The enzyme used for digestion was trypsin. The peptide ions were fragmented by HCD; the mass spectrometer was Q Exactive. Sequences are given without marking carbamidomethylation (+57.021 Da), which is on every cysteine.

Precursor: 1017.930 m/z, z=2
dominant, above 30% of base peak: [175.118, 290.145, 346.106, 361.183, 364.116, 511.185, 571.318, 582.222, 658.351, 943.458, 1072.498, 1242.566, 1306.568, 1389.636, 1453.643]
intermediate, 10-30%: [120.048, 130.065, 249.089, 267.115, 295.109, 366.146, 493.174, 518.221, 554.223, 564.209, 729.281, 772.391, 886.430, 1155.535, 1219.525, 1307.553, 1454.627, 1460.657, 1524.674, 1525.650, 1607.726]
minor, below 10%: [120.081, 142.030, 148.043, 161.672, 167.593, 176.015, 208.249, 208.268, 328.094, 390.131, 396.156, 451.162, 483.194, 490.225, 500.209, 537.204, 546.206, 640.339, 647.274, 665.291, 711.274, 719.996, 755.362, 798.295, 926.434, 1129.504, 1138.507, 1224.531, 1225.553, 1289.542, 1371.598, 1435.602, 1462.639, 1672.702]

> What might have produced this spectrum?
{"DTM[Oxidation]FAFSM[Oxidation]EGNNSPLADR": "confident"}

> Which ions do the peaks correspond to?
immonium F = 120.081, y1 = 175.118, int TM[Oxidation] = 249.089, int M[Oxidation]F-CO = 267.115, y2 = 290.145, int M[Oxidation]F = 295.109, b3-H2O = 346.106, y3 = 361.183, b3 = 364.116, int M[Oxidation]FA = 366.146, int TM[Oxidation]F = 396.156, b4-H2O = 493.174, b4 = 511.185, b5-CH4SO = 518.221, a5 = 554.223, b5-H2O = 564.209, y5 = 571.318, b5 = 582.222, y6-H2O = 640.339, y6 = 658.351, b6-CH4SO = 665.291, b6-H2O = 711.274, b6 = 729.281, y7-NH3 = 755.362, y7 = 772.391, y8 = 886.430, y9-NH3 = 926.434, y9 = 943.458, y10 = 1072.498, y11-CH4SO = 1155.535, y11 = 1219.525, y12-CH4SO = 1242.566, y12-NH3 = 1289.542, y12 = 1306.568, y13-CH4SO = 1389.636, y13 = 1453.643, y14 = 1524.674